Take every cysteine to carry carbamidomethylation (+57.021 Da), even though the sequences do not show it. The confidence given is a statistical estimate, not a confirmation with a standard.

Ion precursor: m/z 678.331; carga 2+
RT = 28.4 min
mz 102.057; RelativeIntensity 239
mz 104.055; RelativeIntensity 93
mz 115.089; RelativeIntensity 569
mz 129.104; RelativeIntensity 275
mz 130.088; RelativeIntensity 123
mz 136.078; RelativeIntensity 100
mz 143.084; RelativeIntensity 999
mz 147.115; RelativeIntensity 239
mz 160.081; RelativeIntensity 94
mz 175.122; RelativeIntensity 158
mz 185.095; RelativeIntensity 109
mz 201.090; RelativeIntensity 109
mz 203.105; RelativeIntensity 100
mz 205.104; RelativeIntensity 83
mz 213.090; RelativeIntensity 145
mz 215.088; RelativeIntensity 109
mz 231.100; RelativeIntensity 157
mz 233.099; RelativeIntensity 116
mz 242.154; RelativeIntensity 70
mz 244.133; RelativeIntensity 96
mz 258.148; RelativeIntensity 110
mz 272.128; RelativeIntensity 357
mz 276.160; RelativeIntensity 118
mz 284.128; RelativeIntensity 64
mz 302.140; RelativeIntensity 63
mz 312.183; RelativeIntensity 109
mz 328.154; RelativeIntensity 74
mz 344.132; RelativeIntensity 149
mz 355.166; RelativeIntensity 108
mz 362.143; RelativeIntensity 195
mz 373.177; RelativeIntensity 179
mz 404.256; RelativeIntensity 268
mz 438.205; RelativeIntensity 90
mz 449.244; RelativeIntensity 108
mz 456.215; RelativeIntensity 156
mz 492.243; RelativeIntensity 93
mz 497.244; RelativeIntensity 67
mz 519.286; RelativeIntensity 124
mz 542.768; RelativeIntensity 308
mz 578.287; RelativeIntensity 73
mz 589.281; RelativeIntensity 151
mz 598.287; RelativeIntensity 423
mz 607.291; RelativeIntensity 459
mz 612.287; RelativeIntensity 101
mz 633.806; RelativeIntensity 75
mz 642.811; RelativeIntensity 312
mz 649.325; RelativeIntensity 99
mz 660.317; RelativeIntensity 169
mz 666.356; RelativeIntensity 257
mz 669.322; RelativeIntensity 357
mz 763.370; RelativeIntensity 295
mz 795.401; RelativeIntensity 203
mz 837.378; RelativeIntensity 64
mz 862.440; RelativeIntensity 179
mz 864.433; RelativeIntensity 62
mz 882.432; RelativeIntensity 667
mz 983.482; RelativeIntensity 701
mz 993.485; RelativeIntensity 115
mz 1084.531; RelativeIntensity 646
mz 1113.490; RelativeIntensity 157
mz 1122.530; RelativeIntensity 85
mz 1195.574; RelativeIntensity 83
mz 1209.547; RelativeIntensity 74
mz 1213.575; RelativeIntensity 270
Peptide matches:
1. AAETTSEFDKEK	secure
Modifications: none; Monoisotopic mass: 1354.6252 Da; Share of listed intensity explained: 77%; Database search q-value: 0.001; Source protein: Chaperonin GroEL (groL, A0A5F0MH59); Organism: Carnobacterium divergens; Precursor neutral mass: 1354.647 Da; Cleavage: one end was not made by the enzyme
Ions assigned:
- b2, 143.084
- y8, 983.482
- y7, 882.432
- y9, 1084.531
- a2, 115.089
- y10 2+, 607.291
- y10-H2O 2+, 598.287
- b3, 272.128
- prec-H2O 2+, 669.322
- y11 2+, 642.811
- y9 2+, 542.768
- y1-H2O, 129.104
- y10, 1213.575
- y3, 404.256
- y5, 666.356
- y1, 147.115
- Imm-E, 102.057
- y6, 795.401
- b4, 373.177
- internal-ET, 231.100
- b5-H2O, 456.215
- internal-ET-H2O, 213.090
- y4, 519.286
- y1-NH3, 130.088
- y2, 276.160
- y2-H2O, 258.148
- internal-AE, 201.090
- internal-TT-H2O, 185.095
- b4-H2O, 355.166
- internal-TT, 203.105
- y5-NH3, 649.325
- a3, 244.133
- y8 2+, 492.243
- y10-H2O, 1195.574
- y11-H2O 2+, 633.806
- b11, 1209.547
- internal-AET-H2O, 284.128
- b8, 837.378
- internal-AET, 302.140

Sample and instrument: Experimental condition: material: bacterial cells; medium: meat simulation medium; time: exponential growth phase. The digesting enzyme was trypsin. How were the spectra acquired? On Q Exactive HF-X, using HCD.